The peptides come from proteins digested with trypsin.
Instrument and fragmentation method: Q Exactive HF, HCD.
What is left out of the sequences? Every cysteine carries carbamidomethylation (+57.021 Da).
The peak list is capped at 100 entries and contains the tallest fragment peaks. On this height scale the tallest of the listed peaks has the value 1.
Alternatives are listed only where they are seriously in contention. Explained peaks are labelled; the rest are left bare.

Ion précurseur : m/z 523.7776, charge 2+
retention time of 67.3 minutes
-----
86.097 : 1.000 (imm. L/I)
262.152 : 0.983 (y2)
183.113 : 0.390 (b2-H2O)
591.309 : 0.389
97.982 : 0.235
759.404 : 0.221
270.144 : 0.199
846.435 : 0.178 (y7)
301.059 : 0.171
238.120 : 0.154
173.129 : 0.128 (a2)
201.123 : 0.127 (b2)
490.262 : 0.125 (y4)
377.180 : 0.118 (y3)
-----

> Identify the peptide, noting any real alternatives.
1. TVQDLLDSR - 99%

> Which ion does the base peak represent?
m/z 86.097 is identified as imm. L/I, representing the immonium ion of leucine or isoleucine.

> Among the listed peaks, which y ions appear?
y2, y3, y4 and y7.